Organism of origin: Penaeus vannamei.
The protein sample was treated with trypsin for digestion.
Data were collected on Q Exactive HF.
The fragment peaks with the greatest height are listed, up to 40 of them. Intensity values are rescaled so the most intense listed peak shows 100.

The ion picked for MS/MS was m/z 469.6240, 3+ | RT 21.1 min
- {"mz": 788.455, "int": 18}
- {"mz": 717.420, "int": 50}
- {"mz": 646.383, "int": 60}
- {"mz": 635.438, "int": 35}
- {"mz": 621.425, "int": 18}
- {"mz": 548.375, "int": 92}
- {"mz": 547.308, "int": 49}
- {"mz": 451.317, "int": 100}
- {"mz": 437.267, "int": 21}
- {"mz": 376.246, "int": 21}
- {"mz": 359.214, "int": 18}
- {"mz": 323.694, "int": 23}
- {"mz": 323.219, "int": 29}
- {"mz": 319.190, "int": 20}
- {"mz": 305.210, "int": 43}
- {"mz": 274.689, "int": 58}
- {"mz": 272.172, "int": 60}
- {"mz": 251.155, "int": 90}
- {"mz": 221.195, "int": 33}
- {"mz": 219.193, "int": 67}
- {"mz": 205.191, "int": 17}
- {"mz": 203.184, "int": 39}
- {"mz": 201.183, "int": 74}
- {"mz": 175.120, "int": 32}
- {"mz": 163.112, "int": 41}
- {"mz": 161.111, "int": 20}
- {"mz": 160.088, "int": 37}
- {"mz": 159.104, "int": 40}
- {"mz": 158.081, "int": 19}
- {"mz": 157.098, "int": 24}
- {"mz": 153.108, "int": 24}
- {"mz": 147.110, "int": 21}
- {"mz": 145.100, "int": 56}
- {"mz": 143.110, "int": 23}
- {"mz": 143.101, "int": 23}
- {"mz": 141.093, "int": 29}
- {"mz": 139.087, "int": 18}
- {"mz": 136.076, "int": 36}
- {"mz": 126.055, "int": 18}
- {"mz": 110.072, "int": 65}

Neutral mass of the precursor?
Computed: 1405.850 Da. Method: (m/z − 1.00728) × 3.

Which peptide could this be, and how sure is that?
1. (itraq8)-GAGGVAAAPK(itraq8) | very strong, 99%

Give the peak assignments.
451.317 → y1+
548.375 → y2+
646.383 → b5+
274.689 → y2++
717.420 → b6+
547.308 → b4+
305.210 → whole tag
788.455 → b7+

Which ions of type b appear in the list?
b4, b5, b6 and b7.

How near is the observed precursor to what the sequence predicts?
Error in ppm: -0.1 (calculated m/z 469.6240).